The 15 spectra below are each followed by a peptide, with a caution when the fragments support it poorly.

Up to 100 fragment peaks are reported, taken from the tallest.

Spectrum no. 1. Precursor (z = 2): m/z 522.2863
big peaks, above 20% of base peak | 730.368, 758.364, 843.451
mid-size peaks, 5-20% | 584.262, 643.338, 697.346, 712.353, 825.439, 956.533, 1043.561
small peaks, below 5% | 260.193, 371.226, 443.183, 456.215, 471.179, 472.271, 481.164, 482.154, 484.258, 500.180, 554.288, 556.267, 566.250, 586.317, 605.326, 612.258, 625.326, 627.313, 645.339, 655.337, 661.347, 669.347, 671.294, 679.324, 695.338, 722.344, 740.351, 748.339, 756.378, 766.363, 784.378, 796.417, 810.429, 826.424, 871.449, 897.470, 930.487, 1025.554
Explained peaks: y2+ = 260.19, y3+ = 371.23, y4+ = 472.27, y5+ = 586.32, y6+ = 643.34, y7+ = 730.37, y8+ = 843.45, y9+ = 956.53, b8+ = 784.38, b9+ = 897.47, y6-H2O+ = 625.33, y7-H2O+ = 712.35, y8-H2O+ = 825.44, y8-NH3+ = 826.42, b6-H2O+ = 554.29, b7-H2O+ = 655.34, b8-H2O+ = 766.36, prec+ = 1043.56
Best hit: SLLSGNTE(-h2o)LK 60% / SLLSGNT(-h2o)ELK 25%

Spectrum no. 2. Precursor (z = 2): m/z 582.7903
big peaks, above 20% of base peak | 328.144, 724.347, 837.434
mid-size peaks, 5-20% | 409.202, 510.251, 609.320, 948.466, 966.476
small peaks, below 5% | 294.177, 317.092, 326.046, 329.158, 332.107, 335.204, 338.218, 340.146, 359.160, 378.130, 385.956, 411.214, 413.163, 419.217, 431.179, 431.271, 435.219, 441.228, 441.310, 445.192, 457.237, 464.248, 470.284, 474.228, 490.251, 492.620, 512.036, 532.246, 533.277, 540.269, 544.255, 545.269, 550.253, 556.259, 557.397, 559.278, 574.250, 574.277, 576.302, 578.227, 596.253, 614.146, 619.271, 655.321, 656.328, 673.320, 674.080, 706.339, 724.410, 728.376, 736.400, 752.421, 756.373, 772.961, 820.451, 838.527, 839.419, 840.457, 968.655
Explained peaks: y2+ = 294.18, y3+ = 409.20, y4+ = 510.25, y5+ = 609.32, y6+ = 724.35, y7+ = 837.43, y7++ = 419.22, y8+ = 966.48, y9++ = 540.27, b3+ = 328.14, b4+ = 441.23, b5+ = 556.26, b6+ = 655.32, b7+ = 756.37, y6-H2O+ = 706.34, y8-H2O+ = 948.47, a7+ = 728.38, prec-NH3++ = 574.28
Best hit: (fo)-GLEIDVTDFK 85% / none of these 15%

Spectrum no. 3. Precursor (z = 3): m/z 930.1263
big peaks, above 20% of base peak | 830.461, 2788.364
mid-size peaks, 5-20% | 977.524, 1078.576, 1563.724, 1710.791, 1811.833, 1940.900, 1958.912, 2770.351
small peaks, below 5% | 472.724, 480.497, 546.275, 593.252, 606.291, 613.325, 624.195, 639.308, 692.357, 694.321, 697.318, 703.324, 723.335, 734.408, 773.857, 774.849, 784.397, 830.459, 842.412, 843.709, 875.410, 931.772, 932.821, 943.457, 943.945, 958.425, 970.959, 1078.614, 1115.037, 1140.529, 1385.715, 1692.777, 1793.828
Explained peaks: y8+ = 830.46, y9+ = 977.52, y10+ = 1078.58, y11++ = 613.33, y13++ = 692.36, y18++ = 943.46, b14++ = 703.32, b16+ = 1563.72, b17+ = 1710.79, b18+ = 1811.83, b19+ = 1958.91, b14-H2O++ = 694.32, b15-NH3++ = 723.34, b16-NH3++ = 773.86, b17-H2O+ = 1692.78, b18-H2O+ = 1793.83, b19-H2O+ = 1940.90, b19-H2O++ = 970.96, prec+ = 2788.36
Best hit: VKN(deam)AFGDGLSQSAEGTFTFPADVTTVK 35% / VKNAFGDGLSQ(deam)SAEGTFTFPADVTTVK 15% / none of these 50%

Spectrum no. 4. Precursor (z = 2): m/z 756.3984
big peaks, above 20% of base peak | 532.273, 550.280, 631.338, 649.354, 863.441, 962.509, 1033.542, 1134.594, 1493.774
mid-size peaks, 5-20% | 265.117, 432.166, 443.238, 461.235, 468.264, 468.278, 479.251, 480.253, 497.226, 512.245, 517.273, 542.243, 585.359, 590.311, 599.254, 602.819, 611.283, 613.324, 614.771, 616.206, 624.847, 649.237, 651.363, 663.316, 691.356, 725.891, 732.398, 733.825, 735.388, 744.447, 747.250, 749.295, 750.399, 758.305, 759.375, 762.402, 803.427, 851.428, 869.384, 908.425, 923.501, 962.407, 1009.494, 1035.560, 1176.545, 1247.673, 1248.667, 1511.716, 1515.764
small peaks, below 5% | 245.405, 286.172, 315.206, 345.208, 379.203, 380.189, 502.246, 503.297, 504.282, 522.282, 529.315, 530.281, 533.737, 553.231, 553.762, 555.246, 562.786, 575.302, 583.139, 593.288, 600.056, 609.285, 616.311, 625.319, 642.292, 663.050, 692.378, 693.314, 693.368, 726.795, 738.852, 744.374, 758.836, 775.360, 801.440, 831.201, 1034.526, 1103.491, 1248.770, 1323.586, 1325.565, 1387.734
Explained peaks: y5+ = 590.31, y6+ = 691.36, y7+ = 762.40, y8+ = 863.44, y9+ = 962.51, y10+ = 1033.54, y10++ = 517.27, y11+ = 1134.59, y12+ = 1247.67, b2+ = 265.12, b4+ = 479.25, b5+ = 550.28, b6+ = 649.35, b7+ = 750.40, y7-H2O+ = 744.37, b4-H2O+ = 461.24, b5-H2O+ = 532.27, b6-H2O+ = 631.34, b7-H2O+ = 732.40, b8-H2O+ = 803.43, internal ITA = 286.17, internal TSNE = 432.17, y12+ iso1 = 1248.67
Best hit: TYITAVTATSNEIK 99%

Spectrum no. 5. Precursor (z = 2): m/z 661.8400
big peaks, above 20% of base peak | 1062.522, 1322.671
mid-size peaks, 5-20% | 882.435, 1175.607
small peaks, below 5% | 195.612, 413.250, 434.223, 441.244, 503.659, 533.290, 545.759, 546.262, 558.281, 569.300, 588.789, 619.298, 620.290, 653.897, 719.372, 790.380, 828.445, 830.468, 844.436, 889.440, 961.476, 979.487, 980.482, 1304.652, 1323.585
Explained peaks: y4+ = 434.22, y5+ = 533.29, y6+ = 719.37, y7+ = 882.44, y8+ = 979.49, y9+ = 1062.52, y10+ = 1175.61, b4+ = 441.24, b6+ = 790.38, y8-H2O+ = 961.48, a4+ = 413.25, prec+ = 1322.67
Best hit: FIT(-h2o)PYWVGTEK 90%

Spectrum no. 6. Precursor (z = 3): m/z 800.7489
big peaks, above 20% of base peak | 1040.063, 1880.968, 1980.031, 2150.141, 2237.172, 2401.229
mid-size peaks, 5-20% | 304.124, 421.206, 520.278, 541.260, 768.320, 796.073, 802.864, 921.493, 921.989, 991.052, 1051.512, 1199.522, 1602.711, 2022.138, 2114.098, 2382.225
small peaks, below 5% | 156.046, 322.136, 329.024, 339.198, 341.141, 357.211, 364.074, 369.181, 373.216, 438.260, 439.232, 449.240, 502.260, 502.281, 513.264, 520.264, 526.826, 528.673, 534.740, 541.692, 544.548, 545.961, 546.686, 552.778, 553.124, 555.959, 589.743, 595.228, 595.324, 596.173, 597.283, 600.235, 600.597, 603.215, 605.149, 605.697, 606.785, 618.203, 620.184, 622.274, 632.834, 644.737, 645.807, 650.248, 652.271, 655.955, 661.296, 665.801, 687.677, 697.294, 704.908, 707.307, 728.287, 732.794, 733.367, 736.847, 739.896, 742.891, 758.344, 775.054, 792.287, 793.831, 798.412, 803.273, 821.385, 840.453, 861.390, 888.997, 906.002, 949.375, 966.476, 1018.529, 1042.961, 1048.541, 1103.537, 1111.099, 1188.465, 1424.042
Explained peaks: none
Best hit: no peptide assigned

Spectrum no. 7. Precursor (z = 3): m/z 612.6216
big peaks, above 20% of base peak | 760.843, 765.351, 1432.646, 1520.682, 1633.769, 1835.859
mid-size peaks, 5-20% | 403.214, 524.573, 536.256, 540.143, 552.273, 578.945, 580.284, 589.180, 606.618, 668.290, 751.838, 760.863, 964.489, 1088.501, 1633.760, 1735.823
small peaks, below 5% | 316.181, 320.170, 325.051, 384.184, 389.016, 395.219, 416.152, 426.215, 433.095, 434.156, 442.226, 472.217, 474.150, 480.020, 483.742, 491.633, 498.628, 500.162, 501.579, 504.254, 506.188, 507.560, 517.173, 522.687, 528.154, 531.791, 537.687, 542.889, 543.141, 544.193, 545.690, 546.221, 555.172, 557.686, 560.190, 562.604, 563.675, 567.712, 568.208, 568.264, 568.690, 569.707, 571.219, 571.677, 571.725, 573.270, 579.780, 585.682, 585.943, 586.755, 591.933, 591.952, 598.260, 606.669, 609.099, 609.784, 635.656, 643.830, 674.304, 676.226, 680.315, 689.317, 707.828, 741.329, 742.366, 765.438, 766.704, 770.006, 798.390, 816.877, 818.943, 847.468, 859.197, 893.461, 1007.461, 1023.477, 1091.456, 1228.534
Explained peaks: y6+ = 668.29, y7+ = 765.35, y8+ = 893.46, y9+ = 964.49, y11++ = 579.78, y14+ = 1520.68, y14++ = 760.84, y15+ = 1633.77, y16+++ = 578.95, b3+ = 316.18, b4+ = 403.21, b9++ = 472.22, b10++ = 536.26, y12-NH3++ = 680.32, y14-H2O++ = 751.84, b5-H2O+ = 442.23, prec-H2O+++ = 606.62, prec+ = 1835.86, y11++ iso1 = 580.28
Best hit: TTISGW(diox)GHAKPYDAGSR 90%

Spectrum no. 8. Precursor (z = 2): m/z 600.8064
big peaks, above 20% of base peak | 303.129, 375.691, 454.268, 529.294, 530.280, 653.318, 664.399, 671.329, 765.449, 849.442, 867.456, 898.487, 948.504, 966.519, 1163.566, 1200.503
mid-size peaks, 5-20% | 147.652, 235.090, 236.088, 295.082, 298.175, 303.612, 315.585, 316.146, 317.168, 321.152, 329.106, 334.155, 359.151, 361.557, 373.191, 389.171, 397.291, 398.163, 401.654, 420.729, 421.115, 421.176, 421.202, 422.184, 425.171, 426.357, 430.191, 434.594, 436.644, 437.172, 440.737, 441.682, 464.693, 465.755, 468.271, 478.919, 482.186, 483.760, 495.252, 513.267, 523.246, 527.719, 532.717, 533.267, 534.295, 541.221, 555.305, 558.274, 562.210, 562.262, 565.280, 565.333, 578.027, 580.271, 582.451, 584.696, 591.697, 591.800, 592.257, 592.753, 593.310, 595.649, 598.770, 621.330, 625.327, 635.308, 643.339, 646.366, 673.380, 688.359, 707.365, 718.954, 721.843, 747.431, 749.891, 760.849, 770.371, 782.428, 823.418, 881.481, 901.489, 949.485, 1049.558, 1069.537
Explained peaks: y2+ = 235.09, y3+ = 334.16, y5+ = 530.28, y7+ = 688.36, y9+ = 898.49, b3+ = 303.13, b5+ = 513.27, b7+ = 671.33, b9+ = 867.46, b10+ = 966.52, y3-H2O+ = 316.15, b5-H2O+ = 495.25, b7-H2O+ = 653.32, b9-H2O+ = 849.44, b10-H2O+ = 948.50, b10-NH3+ = 949.49, b11-H2O+ = 1049.56, a7+ = 643.34, prec-H2O++ = 591.80, internal PIS = 298.18, internal PISAPV = 565.33
Best hit: SNTPISAPVVTN(deam) 50% / none of these 50%

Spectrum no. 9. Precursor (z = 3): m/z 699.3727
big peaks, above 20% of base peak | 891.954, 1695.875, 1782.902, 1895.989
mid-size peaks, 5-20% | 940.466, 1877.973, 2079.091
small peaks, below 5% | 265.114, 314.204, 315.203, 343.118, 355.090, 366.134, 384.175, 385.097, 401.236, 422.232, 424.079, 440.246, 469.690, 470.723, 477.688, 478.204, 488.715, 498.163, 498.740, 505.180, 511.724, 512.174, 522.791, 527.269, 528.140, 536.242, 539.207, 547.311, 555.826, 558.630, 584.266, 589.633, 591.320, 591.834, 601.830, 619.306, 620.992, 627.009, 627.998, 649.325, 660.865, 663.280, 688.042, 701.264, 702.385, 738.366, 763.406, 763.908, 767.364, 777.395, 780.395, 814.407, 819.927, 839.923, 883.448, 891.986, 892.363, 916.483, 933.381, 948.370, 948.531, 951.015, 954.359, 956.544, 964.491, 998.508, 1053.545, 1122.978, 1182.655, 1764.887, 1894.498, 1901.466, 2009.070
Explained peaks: none
Best hit: unknown

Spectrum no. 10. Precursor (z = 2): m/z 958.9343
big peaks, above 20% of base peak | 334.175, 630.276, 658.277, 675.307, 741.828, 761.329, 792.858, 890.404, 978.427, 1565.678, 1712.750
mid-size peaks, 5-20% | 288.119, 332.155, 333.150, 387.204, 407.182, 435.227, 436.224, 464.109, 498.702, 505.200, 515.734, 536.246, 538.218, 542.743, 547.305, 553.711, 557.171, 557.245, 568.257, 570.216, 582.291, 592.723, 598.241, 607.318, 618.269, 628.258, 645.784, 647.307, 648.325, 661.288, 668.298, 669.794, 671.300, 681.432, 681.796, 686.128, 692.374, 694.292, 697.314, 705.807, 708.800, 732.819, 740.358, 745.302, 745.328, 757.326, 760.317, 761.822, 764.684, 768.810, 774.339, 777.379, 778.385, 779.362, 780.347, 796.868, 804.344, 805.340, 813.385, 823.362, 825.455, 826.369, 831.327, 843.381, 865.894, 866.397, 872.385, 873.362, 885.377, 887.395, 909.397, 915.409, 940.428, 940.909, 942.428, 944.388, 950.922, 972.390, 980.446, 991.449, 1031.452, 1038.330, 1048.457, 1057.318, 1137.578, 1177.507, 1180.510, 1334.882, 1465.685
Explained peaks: y3+ = 334.18, y4+ = 435.23, y5+ = 582.29, y7+ = 740.36, y9+ = 940.43, b3+ = 333.15, b5+ = 505.20, b7+ = 675.31, b9+ = 890.40, b11+ = 1048.46, b12+ = 1177.51, b7-NH3+ = 658.28, b8-NH3+ = 745.33, b9-H2O+ = 872.39, b9-NH3+ = 873.36, b11-NH3+ = 1031.45, b16-H2O+ = 1565.68, b17-H2O+ = 1712.75, internal SAE = 288.12
Best hit: NAFGDGLSQSAEGTFTFPA 99%

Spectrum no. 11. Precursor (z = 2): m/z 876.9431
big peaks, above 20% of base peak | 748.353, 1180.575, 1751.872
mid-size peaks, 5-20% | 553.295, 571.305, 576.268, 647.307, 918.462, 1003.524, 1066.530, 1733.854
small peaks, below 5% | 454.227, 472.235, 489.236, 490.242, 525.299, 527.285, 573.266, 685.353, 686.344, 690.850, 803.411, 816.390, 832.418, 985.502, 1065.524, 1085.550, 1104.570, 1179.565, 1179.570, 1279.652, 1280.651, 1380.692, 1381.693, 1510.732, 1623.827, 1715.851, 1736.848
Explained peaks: y4+ = 490.24, y13+ = 1381.69, y14+ = 1510.73, b15++ = 803.41, y4-H2O+ = 472.24
Best hit: IQELQVTAGQHGDDLK with an M+1 precursor 60% / FAPGGGSIELDAATRYK 5% / none of these 35%

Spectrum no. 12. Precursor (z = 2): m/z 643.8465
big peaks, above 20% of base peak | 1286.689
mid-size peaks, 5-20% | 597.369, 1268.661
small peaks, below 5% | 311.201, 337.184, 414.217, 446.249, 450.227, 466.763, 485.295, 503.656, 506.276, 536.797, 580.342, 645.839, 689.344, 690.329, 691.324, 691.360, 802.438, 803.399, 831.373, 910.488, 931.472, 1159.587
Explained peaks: y6+ = 690.33, y7+ = 803.40, y8+ = 931.47, b5+ = 597.37, b8+ = 910.49, b9++ = 506.28, b5-NH3+ = 580.34, prec+ = 1286.69
Best hit: KNIQLPTN(deam)TEK 75% / none of these 25%

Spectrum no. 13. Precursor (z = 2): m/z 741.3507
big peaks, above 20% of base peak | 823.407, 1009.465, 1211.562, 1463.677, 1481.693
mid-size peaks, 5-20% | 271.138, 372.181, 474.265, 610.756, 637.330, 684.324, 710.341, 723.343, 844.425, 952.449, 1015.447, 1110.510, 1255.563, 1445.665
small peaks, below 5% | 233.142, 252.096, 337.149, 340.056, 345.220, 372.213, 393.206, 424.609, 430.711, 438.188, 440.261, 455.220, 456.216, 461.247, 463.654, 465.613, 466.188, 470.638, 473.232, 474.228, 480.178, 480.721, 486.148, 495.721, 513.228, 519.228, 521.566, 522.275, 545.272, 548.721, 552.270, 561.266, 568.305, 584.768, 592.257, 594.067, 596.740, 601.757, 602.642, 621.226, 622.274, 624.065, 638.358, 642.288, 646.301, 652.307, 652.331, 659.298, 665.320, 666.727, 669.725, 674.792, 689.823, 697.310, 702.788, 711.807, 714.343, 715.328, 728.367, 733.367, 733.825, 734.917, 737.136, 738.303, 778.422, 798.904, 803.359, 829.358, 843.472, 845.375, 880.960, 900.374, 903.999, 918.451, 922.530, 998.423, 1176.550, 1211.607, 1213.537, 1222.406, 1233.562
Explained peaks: y3+ = 345.22, y4+ = 474.27, y5+ = 637.33, y6+ = 823.41, y7+ = 952.45, y8+ = 1009.47, y9+ = 1110.51, y10+ = 1211.56, y11++ = 684.32, b2+ = 271.14, b3+ = 372.18, b4+ = 473.23, b6+ = 659.30, b7+ = 845.38, b4-H2O+ = 455.22, b4-NH3+ = 456.22, b5-NH3+ = 513.23, b8-H2O++ = 495.72, prec+ = 1481.69
Best hit: NK(fo)TTGEWYEIGR 50% / (fo)-NKTTGEWYEIGR 30% / none of these 20%

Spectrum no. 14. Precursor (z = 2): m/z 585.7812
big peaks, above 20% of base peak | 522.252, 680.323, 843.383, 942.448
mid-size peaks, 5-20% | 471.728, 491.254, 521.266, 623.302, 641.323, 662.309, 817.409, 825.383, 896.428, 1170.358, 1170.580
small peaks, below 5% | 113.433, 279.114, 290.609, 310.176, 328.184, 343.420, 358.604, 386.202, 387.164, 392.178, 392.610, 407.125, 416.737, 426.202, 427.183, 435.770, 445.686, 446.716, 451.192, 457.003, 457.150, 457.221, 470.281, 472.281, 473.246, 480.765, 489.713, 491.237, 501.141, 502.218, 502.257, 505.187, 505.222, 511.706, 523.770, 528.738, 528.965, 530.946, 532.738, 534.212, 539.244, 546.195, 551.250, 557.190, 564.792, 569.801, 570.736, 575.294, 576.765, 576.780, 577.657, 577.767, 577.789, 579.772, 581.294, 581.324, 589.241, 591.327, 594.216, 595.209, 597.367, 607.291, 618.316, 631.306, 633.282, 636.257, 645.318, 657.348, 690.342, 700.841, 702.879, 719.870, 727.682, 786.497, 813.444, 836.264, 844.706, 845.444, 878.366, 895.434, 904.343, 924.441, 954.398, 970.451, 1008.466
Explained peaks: y2+ = 310.18, y4+ = 522.25, y5+ = 623.30, y6+ = 680.32, y7+ = 843.38, y8+ = 942.45, y8++ = 471.73, b3+ = 328.18, b4+ = 491.25, y4-NH3+ = 505.22, y6-H2O+ = 662.31, y7-H2O+ = 825.38, y8-H2O+ = 924.44, b4-H2O+ = 473.25, b6-H2O+ = 631.31, prec-H2O++ = 576.78
Best hit: DIVYGTPDYK 99%

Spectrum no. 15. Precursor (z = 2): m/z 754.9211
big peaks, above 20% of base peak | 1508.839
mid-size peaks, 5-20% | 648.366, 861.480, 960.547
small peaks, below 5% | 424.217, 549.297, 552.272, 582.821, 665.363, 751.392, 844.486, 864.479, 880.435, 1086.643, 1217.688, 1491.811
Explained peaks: y3+ = 424.22, y4+ = 552.27, y5+ = 665.36, y7+ = 861.48, y8+ = 960.55, y11+ = 1217.69, b5+ = 549.30, b6+ = 648.37, b8+ = 844.49, prec+ = 1508.84
Best hit: KYSAVVPVIQYNK 99%

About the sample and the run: Protein cleavage by trypsin. Instrument: timsTOF Pro; fragmentation: CID.